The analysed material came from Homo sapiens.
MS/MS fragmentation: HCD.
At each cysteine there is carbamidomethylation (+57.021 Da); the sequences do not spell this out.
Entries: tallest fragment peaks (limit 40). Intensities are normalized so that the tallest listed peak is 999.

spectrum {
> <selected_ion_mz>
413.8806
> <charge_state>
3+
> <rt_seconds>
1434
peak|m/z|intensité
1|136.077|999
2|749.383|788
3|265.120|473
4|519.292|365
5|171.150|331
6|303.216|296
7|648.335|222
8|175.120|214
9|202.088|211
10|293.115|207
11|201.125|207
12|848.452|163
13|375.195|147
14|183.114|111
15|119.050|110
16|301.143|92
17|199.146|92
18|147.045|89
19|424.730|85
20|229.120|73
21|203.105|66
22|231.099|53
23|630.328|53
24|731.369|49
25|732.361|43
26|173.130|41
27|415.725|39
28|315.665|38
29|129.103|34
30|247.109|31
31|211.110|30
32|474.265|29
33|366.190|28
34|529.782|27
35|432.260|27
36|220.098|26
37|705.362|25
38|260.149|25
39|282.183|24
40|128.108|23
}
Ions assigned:
y1	175.120
y2	303.216
y3	432.260
y4	519.292
y4 2+	260.149
y5	648.335
y6	749.383
y6 2+	375.195
y7	848.452
y7 2+	424.730
y8 2+	474.265
b2	293.115
y5-H2O	630.328
y5-H2O 2+	315.665
y6-H2O	731.369
y6-NH3	732.361
y6-H2O 2+	366.190
y7-H2O 2+	415.725
y9-H2O 2+	529.782
a2	265.120
VV-CO internal	171.150
VT-CO internal	173.130
VT-H2O internal	183.114
VV internal	199.146
VT internal	201.125
TE-CO internal	203.105
EV-H2O internal	211.110
EV internal	229.120
TE internal	231.099
Y immonium	136.077
Best hit: YEVVTESEKR
Match confidence: near certain, 99%
PTMs: none
Mass error: +4.6 ppm
Share of listed intensity explained: 89%
From protein: Synapse-associated protein 1 (SYAP1, Q96A49)
Protein's organism: Homo sapiens